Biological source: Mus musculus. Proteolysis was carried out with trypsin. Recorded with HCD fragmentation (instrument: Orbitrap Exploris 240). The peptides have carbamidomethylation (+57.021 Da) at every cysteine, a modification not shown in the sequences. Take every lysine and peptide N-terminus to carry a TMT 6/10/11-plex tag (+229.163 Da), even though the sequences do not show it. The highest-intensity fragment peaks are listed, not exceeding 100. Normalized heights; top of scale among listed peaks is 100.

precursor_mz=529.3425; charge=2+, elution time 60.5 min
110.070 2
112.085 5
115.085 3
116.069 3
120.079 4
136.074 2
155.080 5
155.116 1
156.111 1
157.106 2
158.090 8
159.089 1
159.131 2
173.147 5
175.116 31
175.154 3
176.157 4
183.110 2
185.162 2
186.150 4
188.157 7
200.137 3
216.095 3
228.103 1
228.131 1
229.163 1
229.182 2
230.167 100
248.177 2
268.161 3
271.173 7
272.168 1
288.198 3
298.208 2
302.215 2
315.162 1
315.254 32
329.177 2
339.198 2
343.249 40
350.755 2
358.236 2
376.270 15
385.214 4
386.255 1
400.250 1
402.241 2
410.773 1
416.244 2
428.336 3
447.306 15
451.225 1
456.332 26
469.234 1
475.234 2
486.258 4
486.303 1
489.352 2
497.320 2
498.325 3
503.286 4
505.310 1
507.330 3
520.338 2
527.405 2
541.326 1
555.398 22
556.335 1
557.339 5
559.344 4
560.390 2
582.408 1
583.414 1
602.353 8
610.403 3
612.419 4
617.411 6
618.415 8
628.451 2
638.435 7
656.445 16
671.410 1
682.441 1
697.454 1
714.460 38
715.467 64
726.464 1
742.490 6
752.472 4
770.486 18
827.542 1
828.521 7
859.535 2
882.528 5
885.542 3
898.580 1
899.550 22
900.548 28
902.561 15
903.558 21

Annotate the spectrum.
175.116 [y1 +R], 288.198 [y2 +L], 402.241 [y3 +N], 503.286 [y4 +T], 602.353 [y5 +V], 343.249 [b1 +L], 456.332 [b2 +L], 555.398 [b3 +V], 656.445 [b4 +T], 770.486 [b5 +N], 157.106 [y1-18], 158.090 [y1-17], 271.173 [y2-17], 385.214 [y3-17], 486.258 [y4-17], 638.435 [b4-18], 752.472 [b5-18], 315.254 [a1], 428.336 [a2], 527.405 [a3], 628.451 [a4], 742.490 [a5], 520.338 [p-18^2], 315.162 [internal VTN], 329.177 [internal TNL], 112.085 [imm. R-17], 230.167 [intact tag]

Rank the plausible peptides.
LLVTNLR 99%

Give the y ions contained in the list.
y1, y2, y3, y4 and y5.

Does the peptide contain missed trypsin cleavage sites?
None were missed.

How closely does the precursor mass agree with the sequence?
The calculated value is m/z 529.3502, and the resulting error is -14.5 ppm.

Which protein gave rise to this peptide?
BBSome complex member BBS5 (Bbs5, Q9CZQ9), residues 50 to 56.